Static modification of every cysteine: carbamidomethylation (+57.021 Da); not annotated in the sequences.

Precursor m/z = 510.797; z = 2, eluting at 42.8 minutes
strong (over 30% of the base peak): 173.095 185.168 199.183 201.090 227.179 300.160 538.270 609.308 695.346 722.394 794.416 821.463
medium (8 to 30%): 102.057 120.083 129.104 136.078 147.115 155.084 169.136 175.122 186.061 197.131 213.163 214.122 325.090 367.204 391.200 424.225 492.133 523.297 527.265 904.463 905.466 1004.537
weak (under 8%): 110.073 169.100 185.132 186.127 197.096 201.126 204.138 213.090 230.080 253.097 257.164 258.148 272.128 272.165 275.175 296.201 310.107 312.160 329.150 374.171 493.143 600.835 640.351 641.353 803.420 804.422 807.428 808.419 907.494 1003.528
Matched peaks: y1 147.115, y2 204.138, y3 367.204, y4 424.225, y5 523.297, y7 695.346, y8 794.416, y9 907.494, b2 227.179, y1-H2O 129.104, y2-H2O 186.127, a2 199.183, internal VGD 272.128, imm. Y 136.078
Peptide call: LLVGDVGYGK, near certain, 99%
Molecular formula: C47H77N11O14 | Neutral mass: 1019.579 Da
Probable co-eluting peptide: VNDPVVTYLHDQK, charge 3, m/z 509.94; its peaks: b2 214.122, y2 275.175, b3 329.150, y4 527.265, y5 640.351, y6 803.420, y7 904.463

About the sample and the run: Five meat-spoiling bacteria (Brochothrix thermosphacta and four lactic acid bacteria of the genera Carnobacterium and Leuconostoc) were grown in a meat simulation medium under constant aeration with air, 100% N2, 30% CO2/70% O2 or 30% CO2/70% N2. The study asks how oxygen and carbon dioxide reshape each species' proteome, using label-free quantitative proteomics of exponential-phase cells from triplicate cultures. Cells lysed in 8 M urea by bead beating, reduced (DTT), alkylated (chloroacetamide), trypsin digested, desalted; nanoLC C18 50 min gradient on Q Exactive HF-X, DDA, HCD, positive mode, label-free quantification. Digested with trypsin. How were the spectra acquired? On Q Exactive HF-X, using HCD.